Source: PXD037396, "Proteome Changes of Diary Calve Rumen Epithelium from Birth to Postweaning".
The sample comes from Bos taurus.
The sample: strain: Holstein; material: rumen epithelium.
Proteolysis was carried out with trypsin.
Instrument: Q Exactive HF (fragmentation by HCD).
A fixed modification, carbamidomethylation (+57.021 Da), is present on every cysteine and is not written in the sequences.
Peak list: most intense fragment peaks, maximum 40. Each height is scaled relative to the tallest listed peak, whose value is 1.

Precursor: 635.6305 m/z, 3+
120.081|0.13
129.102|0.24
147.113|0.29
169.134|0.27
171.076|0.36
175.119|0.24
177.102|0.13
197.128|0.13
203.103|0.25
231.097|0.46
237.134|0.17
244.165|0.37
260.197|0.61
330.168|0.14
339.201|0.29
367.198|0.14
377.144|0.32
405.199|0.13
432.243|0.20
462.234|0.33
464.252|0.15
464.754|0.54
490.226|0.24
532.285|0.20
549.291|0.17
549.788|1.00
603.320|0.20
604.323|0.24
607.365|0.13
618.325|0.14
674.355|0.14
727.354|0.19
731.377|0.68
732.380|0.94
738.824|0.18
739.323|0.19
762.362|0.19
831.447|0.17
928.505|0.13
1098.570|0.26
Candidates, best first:
- TEVVPDKDGSDPYEEPK [0.90]
Modifications: none; Calculated mass: 1903.8687 Da; Precursor error: +0.5 ppm; Share of listed intensity explained: 23%; Backbone bonds with an ion: 6 of 16; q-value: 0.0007; Protein: Ethanolamine-phosphate cytidylyltransferase (PCYT2, Q5EA75); Taxon: Bos taurus; Observed mass: 1903.870 Da
Fragment annotation:
120.081|0.13 = n/a
129.102|0.24 = y1-H2O
147.113|0.29 = y1
169.134|0.27 = n/a
171.076|0.36 = n/a
175.119|0.24 = n/a
177.102|0.13 = n/a
197.128|0.13 = n/a
203.103|0.25 = a2
231.097|0.46 = b2
237.134|0.17 = n/a
244.165|0.37 = y2
260.197|0.61 = n/a
330.168|0.14 = b3
339.201|0.29 = n/a
367.198|0.14 = n/a
377.144|0.32 = n/a
405.199|0.13 = n/a
432.243|0.20 = n/a
462.234|0.33 = b9-H2O(2+)
464.252|0.15 = n/a
464.754|0.54 = n/a
490.226|0.24 = n/a
532.285|0.20 = n/a
549.291|0.17 = n/a
549.788|1.00 = n/a
603.320|0.20 = n/a
604.323|0.24 = n/a
607.365|0.13 = n/a
618.325|0.14 = n/a
674.355|0.14 = n/a
727.354|0.19 = n/a
731.377|0.68 = n/a
732.380|0.94 = n/a
738.824|0.18 = y13(2+)
739.323|0.19 = y13(2+)+i
762.362|0.19 = y6
831.447|0.17 = n/a
928.505|0.13 = n/a
1098.570|0.26 = n/a